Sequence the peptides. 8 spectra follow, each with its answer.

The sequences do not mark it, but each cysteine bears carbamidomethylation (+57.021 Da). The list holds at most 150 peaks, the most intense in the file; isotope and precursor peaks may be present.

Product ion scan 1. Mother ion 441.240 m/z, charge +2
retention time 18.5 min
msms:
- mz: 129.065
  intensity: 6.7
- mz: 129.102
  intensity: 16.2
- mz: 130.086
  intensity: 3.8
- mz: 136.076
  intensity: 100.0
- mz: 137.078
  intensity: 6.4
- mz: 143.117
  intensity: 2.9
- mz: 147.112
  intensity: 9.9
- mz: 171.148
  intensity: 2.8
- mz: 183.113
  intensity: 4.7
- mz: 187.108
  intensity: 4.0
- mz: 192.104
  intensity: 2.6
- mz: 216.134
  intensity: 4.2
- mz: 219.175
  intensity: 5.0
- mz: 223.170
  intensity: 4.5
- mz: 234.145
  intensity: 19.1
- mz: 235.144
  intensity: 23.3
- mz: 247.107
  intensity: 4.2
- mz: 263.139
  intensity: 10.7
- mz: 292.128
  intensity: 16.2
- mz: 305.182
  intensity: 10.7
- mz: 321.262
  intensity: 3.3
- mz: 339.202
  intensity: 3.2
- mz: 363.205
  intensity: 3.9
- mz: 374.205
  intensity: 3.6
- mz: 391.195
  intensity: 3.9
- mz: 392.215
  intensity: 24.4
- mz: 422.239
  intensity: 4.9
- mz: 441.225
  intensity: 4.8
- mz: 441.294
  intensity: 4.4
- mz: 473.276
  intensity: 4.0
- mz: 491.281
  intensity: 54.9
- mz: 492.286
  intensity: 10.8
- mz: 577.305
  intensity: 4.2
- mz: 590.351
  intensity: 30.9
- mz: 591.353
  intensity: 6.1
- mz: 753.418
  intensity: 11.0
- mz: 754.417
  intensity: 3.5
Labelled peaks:
* 147.112 = y1
* 234.145 = y2
* 305.182 = y3
* 392.215 = y4
* 491.281 = y5
* 590.351 = y6
* 753.418 = y7
* 129.065 = b2
* 292.128 = b3
* 391.195 = b4
* 577.305 = b6
* 129.102 = y1-H2O
* 130.086 = y1-NH3
* 216.134 = y2-H2O
* 374.205 = y4-H2O
* 473.276 = y5-H2O
* 363.205 = a4
* 187.108 = internal-VS
* 235.144 = internal-YV-CO
* 263.139 = internal-YV
* 136.076 = immonium Y
* 137.078 = immonium Y isotope
* 492.286 = y5 isotope
* 591.353 = y6 isotope
* 754.417 = y7 isotope
Shortlist:
1. GAYVVSASK (0.99)

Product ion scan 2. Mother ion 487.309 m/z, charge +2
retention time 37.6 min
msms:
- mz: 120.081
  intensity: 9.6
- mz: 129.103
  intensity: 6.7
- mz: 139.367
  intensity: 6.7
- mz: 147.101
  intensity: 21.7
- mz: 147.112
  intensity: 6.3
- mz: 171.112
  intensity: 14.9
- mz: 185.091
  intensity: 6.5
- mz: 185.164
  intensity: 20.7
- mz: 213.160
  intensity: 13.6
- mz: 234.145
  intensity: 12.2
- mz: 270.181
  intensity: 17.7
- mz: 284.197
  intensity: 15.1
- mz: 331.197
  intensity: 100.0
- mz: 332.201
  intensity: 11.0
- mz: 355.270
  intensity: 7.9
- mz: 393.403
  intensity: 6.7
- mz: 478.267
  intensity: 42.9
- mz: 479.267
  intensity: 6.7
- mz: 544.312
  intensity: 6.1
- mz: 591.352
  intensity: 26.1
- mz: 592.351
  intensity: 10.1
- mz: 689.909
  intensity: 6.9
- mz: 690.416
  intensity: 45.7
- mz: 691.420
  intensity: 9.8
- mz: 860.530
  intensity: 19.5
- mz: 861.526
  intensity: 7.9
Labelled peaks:
* 147.112 = y1
* 234.145 = y2
* 331.197 = y3
* 478.267 = y4
* 591.352 = y5
* 690.416 = y6
* 860.530 = y8
* 171.112 = b2
* 284.197 = b3
* 129.103 = y1-H2O
* 185.091 = internal-PS
* 185.164 = internal-IV-CO
* 213.160 = internal-IV
* 270.181 = internal-GIV
* 120.081 = immonium F
* 332.201 = y3 isotope
* 479.267 = y4 isotope
* 592.351 = y5 isotope
* 691.420 = y6 isotope
* 861.526 = y8 isotope
Shortlist:
1. LGIVIFPSK (0.99)

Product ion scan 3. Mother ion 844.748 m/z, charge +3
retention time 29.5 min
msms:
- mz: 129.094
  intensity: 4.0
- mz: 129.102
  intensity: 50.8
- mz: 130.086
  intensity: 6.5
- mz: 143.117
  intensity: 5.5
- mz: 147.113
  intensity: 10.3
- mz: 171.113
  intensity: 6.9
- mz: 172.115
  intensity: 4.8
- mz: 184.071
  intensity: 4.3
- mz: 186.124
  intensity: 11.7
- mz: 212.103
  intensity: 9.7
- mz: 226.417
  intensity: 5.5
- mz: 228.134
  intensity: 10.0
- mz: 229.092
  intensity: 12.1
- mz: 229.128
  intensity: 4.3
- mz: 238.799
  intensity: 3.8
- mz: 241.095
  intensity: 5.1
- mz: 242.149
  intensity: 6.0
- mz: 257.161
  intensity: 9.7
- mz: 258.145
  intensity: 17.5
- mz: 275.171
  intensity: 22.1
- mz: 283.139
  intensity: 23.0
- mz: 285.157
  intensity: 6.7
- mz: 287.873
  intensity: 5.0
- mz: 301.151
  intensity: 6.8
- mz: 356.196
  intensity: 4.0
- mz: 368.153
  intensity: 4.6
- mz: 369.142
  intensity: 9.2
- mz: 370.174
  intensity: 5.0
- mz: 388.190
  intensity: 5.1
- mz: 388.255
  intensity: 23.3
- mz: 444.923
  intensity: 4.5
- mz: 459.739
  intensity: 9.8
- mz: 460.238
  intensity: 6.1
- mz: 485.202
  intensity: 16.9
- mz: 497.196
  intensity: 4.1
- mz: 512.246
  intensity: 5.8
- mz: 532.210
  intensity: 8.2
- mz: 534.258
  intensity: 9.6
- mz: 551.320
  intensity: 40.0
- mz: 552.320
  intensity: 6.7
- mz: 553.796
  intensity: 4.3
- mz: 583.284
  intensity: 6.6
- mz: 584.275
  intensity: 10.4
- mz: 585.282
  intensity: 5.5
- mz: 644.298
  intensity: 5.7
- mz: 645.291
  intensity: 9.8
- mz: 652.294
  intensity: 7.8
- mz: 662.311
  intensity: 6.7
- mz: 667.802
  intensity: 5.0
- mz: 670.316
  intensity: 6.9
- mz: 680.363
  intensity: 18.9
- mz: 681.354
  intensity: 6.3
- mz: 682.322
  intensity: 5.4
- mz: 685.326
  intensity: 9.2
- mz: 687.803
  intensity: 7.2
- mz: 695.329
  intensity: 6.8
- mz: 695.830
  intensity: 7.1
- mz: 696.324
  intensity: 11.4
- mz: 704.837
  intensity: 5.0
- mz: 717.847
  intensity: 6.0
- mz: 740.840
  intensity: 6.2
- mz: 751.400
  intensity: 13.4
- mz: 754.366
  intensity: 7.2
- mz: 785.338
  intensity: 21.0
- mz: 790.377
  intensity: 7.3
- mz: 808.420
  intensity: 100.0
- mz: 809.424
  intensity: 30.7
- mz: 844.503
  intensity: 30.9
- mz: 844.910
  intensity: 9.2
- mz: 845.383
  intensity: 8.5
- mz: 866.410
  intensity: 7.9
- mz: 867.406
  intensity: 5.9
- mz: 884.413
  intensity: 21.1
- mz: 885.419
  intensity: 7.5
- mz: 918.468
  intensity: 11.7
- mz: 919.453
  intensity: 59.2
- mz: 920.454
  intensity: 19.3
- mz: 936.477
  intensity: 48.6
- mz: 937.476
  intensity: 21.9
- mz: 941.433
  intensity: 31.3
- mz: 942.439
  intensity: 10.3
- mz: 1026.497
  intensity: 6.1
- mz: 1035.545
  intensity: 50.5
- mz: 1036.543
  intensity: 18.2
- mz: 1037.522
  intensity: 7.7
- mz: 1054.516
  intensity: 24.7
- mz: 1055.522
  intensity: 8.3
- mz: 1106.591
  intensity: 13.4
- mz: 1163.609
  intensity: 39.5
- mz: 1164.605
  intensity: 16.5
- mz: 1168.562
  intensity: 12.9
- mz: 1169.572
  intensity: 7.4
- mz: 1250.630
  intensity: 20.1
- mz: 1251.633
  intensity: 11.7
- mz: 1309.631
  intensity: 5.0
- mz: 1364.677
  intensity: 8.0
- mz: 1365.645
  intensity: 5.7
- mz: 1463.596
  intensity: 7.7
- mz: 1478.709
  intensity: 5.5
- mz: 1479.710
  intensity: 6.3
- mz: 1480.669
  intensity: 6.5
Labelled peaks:
* 147.113 = y1
* 275.171 = y2
* 388.255 = y3
* 551.320 = y4
* 680.363 = y5
* 751.400 = y6
* 808.420 = y7
* 936.477 = y8
* 1035.545 = y9
* 1106.591 = y10
* 553.796 = y10++
* 1163.609 = y11
* 1250.630 = y12
* 1364.677 = y13
* 1478.709 = y14
* 301.151 = b3
* 512.246 = b5
* 583.284 = b6
* 670.316 = b7
* 785.338 = b8
* 884.413 = b9
* 941.433 = b10
* 1054.516 = b11
* 1168.562 = b12
* 685.326 = b14++
* 129.102 = y1-H2O
* 130.086 = y1-NH3
* 257.161 = y2-H2O
* 258.145 = y2-NH3
* 918.468 = y8-H2O
* 919.453 = y8-NH3
* 459.739 = y8-H2O++
* 283.139 = b3-H2O
* 866.410 = b9-H2O
* 1480.669 = b16-NH3
* 740.840 = b16-NH3++
* 790.377 = b17-NH3++
* 143.117 = internal-GL-CO
* 171.113 = internal-GL
* 186.124 = internal-GK
* 212.103 = internal-PN
* 228.134 = internal-LN
* 229.092 = internal-NN
* 242.149 = internal-LQ
* 285.157 = internal-GLN
* 370.174 = internal-PNAS
* 485.202 = internal-PNASD
* 534.258 = internal-EYLQ
* 460.238 = y8-H2O++ isotope
* 552.320 = y4 isotope
* 809.424 = y7 isotope
* 867.406 = b9-H2O isotope
* 885.419 = b9 isotope
* 920.454 = y8-NH3 isotope
* 937.476 = y8 isotope
* 942.439 = b10 isotope
* 1036.543 = y9 isotope
* 1055.522 = b11 isotope
* 1164.605 = y11 isotope
* 1169.572 = b12 isotope
* 1251.633 = y12 isotope
* 1479.710 = y14 isotope
Shortlist:
1. DGKPNASDVGLNNSGAVQGAEYLQK (0.99)

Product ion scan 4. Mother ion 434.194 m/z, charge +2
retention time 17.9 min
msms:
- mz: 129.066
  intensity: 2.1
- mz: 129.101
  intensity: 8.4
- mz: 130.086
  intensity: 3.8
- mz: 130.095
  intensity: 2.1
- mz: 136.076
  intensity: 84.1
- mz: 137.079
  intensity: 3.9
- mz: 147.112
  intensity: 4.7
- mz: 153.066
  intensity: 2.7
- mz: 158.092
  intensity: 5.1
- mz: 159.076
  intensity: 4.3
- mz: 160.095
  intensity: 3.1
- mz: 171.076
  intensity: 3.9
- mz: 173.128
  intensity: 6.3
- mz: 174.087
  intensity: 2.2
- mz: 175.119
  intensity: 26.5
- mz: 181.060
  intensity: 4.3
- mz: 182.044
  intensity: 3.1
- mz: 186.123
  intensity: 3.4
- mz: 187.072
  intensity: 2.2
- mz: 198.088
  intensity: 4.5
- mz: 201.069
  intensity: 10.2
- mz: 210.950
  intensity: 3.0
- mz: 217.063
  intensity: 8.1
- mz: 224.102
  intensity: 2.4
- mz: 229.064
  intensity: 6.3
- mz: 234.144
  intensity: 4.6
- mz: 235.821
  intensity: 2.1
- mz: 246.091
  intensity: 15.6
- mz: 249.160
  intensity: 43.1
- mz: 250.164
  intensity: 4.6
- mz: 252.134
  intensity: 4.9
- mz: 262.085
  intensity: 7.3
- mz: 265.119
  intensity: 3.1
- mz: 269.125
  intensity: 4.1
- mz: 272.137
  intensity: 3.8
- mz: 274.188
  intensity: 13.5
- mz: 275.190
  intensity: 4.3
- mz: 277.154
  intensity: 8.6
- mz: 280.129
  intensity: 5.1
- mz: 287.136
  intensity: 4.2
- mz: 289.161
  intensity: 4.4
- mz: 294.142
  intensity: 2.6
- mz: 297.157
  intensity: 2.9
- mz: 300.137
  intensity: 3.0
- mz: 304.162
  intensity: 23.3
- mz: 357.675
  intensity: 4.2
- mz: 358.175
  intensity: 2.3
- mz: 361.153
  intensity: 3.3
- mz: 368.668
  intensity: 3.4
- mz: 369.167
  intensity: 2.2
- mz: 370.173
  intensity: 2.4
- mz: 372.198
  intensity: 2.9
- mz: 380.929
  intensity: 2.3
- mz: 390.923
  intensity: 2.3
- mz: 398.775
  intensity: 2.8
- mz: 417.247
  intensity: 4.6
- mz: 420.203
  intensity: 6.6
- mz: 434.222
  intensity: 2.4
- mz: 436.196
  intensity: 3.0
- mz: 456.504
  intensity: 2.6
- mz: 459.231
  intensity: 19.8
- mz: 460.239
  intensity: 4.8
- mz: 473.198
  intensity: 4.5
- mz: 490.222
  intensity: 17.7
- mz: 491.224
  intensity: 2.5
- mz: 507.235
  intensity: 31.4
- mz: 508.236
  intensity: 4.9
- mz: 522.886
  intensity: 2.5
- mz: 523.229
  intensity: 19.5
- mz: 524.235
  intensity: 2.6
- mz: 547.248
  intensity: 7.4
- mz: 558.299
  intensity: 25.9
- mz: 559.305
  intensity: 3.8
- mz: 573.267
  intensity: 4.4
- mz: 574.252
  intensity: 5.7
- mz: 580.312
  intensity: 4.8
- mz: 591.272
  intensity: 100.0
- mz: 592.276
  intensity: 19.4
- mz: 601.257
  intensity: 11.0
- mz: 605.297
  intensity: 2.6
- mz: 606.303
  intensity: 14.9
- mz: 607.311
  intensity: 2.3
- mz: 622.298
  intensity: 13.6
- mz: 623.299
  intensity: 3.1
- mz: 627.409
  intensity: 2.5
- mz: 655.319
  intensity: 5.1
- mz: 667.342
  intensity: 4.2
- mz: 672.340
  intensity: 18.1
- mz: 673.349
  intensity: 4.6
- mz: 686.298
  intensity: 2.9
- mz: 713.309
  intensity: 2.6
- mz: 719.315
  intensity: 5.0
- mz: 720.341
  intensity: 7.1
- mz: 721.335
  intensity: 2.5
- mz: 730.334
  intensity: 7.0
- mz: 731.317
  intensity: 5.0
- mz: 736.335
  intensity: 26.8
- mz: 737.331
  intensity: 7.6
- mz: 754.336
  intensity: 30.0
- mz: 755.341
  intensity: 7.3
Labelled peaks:
* 175.119 = y1
* 289.161 = y2
* 436.196 = y3
* 523.229 = y4
* 622.298 = y5
* 736.335 = y6
* 246.091 = b2
* 158.092 = y1-NH3
* 272.137 = y2-NH3
* 372.198 = y3-CH4SO
* 459.231 = y4-CH4SO
* 558.299 = y5-CH4SO
* 672.340 = y6-CH4SO
* 719.315 = y6-NH3
* 229.064 = b2-NH3
* 524.235 = y4 isotope
* 559.305 = y5-CH4SO isotope
* 623.299 = y5 isotope
* 673.349 = y6-CH4SO isotope
Shortlist:
1. MNVSM[Oxidation]NR (0.98)

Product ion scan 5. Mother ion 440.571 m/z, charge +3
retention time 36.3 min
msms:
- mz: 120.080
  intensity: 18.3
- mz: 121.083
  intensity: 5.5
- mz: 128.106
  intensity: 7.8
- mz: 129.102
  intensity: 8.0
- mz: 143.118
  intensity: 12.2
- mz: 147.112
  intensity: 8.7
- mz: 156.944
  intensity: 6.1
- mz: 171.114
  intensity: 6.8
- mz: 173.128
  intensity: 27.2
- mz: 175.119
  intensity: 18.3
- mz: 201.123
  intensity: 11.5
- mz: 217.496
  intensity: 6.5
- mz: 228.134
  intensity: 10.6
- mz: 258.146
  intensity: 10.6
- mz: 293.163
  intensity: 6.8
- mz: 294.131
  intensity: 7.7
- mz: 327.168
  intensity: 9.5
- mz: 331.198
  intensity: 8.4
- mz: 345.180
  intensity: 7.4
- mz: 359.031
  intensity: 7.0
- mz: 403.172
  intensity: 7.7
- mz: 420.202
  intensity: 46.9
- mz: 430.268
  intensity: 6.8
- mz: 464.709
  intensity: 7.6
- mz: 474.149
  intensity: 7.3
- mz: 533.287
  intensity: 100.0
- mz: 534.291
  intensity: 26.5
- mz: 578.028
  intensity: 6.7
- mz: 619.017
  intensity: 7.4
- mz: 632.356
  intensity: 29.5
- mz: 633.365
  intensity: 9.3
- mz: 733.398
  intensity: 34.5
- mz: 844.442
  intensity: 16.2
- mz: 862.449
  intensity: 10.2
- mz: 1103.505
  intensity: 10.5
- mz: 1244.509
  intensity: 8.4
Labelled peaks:
* 175.119 = y1
* 420.202 = y3
* 533.287 = y4
* 632.356 = y5
* 733.398 = y6
* 862.449 = y7
* 201.123 = b2
* 345.180 = b4
* 403.172 = y3-NH3
* 844.442 = y7-H2O
* 327.168 = b4-H2O
* 173.128 = a2
* 143.118 = internal-GI-CO
* 171.114 = internal-GI
* 228.134 = internal-LN
* 258.146 = internal-SGI
* 534.291 = y4 isotope
* 633.365 = y5 isotope
Shortlist:
1. VTSGIETVLNMR (0.99)

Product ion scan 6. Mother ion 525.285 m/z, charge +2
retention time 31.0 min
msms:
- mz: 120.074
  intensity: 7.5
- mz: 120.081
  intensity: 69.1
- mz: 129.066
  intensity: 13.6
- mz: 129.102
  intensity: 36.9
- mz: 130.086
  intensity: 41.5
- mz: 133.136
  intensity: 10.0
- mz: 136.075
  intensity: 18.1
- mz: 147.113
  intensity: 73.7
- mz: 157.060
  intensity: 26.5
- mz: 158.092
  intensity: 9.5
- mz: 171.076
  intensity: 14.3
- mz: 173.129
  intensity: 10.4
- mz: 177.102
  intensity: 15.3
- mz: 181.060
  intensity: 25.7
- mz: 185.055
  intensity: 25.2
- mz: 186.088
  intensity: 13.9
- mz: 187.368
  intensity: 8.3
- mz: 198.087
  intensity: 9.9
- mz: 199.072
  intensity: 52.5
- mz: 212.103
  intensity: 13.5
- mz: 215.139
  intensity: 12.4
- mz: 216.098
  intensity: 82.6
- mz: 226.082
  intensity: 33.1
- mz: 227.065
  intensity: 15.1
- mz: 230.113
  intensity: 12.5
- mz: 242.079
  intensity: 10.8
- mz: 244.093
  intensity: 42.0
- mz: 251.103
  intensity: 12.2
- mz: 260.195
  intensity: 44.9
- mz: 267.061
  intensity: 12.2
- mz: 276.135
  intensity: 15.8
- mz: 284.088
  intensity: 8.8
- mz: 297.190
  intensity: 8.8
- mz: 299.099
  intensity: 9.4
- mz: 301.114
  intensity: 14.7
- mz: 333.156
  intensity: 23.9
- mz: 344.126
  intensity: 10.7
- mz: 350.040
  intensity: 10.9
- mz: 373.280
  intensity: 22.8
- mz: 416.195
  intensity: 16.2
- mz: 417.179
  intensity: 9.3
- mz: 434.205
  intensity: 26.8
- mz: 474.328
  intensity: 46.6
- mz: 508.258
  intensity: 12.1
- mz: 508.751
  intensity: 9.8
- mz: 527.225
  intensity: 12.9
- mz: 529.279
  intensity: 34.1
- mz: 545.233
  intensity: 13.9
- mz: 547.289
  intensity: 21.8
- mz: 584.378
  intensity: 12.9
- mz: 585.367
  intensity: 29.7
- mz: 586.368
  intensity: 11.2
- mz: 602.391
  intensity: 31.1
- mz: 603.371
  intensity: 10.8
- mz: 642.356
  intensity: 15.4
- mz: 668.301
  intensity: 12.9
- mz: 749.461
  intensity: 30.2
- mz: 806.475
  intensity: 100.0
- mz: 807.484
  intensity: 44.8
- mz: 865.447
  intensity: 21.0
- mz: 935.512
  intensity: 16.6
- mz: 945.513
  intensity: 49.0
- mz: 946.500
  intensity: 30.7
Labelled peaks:
* 147.113 = y1
* 260.195 = y2
* 373.280 = y3
* 474.328 = y4
* 602.391 = y5
* 749.461 = y6
* 806.475 = y7
* 935.512 = y8
* 244.093 = b2
* 301.114 = b3
* 129.102 = y1-H2O
* 130.086 = y1-NH3
* 584.378 = y5-H2O
* 585.367 = y5-NH3
* 226.082 = b2-H2O
* 227.065 = b2-NH3
* 284.088 = b3-NH3
* 216.098 = a2
* 212.103 = internal-QT-H2O
* 215.139 = internal-TL
* 230.113 = internal-QT
* 276.135 = internal-FQ
* 333.156 = internal-GFQ
* 434.205 = internal-GFQT
* 120.081 = immonium F
* 586.368 = y5-NH3 isotope
* 807.484 = y7 isotope
Shortlist:
1. NEGFQTLIK (0.99)

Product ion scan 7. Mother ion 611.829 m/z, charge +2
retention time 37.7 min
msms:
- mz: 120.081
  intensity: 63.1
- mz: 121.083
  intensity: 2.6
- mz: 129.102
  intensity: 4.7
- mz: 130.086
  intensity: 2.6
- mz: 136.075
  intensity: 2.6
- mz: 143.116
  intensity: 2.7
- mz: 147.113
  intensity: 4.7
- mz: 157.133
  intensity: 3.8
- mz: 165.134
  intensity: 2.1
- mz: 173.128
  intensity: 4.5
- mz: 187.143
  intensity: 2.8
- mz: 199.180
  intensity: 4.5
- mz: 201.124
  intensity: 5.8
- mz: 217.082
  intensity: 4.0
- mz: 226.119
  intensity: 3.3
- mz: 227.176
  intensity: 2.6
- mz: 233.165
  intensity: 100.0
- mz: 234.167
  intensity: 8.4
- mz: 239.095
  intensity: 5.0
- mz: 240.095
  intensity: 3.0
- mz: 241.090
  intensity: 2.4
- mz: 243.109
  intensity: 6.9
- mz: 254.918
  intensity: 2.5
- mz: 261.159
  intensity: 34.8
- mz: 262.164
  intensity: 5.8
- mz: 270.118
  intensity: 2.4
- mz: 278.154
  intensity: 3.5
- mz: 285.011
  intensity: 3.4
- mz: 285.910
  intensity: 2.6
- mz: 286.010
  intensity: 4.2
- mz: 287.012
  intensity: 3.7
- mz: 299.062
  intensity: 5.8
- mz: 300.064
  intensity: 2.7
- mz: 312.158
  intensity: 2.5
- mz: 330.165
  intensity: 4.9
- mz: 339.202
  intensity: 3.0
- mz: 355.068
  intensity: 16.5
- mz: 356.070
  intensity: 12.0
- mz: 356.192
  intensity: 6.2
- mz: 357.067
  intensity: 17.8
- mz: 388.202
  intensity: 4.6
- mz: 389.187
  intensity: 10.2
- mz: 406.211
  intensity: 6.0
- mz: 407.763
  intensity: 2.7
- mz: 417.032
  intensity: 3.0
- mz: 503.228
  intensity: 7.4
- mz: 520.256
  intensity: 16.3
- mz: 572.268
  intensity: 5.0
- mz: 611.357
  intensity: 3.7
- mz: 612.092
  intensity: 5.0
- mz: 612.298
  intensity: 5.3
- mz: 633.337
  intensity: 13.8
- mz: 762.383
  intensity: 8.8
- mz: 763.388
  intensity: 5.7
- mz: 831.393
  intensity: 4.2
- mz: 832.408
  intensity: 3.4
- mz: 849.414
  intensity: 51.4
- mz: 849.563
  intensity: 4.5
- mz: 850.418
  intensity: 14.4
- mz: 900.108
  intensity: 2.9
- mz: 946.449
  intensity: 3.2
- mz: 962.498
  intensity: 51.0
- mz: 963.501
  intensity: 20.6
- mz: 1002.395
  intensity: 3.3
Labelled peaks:
* 147.113 = y1
* 278.154 = y2
* 406.211 = y3
* 520.256 = y4
* 633.337 = y5
* 762.383 = y6
* 849.414 = y7
* 962.498 = y8
* 261.159 = b2
* 129.102 = y1-H2O
* 130.086 = y1-NH3
* 388.202 = y3-H2O
* 389.187 = y3-NH3
* 503.228 = y4-NH3
* 233.165 = a2
* 173.128 = internal-IS-CO
* 199.180 = internal-II-CO
* 201.124 = internal-IS
* 217.082 = internal-SE
* 227.176 = internal-II
* 243.109 = internal-NQ
* 312.158 = internal-ISE-H2O
* 330.165 = internal-ISE
* 356.192 = internal-LNQ
* 120.081 = immonium F
* 121.083 = immonium F isotope
* 234.167 = a2 isotope
* 262.164 = b2 isotope
* 763.388 = y6 isotope
* 850.418 = y7 isotope
* 963.501 = y8 isotope
Shortlist:
1. FIISELNQMK (0.99)

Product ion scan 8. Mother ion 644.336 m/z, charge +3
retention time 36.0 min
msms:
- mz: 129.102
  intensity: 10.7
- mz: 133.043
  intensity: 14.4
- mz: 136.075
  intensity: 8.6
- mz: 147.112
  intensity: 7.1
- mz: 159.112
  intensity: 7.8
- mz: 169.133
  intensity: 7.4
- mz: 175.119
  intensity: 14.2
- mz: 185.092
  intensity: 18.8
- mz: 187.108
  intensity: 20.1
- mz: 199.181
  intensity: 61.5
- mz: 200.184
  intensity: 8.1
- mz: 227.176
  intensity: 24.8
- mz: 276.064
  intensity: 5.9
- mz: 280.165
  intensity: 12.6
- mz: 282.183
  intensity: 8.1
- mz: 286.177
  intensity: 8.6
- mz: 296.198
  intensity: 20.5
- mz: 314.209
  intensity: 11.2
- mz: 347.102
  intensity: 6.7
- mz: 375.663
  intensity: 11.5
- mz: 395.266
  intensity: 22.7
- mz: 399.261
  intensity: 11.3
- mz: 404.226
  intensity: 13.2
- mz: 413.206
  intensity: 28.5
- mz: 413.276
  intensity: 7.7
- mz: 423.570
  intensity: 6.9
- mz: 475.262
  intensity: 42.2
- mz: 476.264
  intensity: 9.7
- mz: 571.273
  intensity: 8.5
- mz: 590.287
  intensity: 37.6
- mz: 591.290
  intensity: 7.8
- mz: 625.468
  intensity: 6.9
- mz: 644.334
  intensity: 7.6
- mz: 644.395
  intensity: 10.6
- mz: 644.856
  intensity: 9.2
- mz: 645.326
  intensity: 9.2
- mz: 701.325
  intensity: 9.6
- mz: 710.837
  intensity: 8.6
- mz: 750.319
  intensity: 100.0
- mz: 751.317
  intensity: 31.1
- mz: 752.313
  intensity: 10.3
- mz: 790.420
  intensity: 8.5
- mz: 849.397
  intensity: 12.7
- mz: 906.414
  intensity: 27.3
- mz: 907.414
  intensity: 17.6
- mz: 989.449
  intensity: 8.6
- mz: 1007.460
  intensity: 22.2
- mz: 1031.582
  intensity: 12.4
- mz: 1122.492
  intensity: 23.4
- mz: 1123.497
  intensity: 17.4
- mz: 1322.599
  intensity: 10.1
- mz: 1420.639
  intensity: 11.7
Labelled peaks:
* 175.119 = y1
* 404.226 = y3
* 475.262 = y4
* 590.287 = y5
* 750.319 = y6
* 375.663 = y6++
* 849.397 = y7
* 906.414 = y8
* 1007.460 = y9
* 1122.492 = y10
* 1322.599 = y12
* 227.176 = b2
* 314.209 = b3
* 413.276 = b4
* 989.449 = y9-H2O
* 701.325 = y13-H2O++
* 296.198 = b3-H2O
* 395.266 = b4-H2O
* 199.181 = a2
* 644.334 = precursor+++
* 159.112 = internal-SV-CO
* 185.092 = internal-PS
* 187.108 = internal-SV
* 276.064 = internal-CD
* 286.177 = internal-SVV
* 347.102 = internal-CDA
* 399.261 = internal-ISVV
* 413.206 = internal-PSID
* 571.273 = internal-PSIDTG
* 133.043 = immonium C(cam)
* 200.184 = a2 isotope
* 476.264 = y4 isotope
* 591.290 = y5 isotope
* 751.317 = y6 isotope
* 907.414 = y8 isotope
* 1123.497 = y10 isotope
Shortlist:
1. LISVVPSIDTGVCDAQTR (0.99)

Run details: Proteolysis was carried out with trypsin. MS/MS on Q Exactive HF, fragmentation by HCD.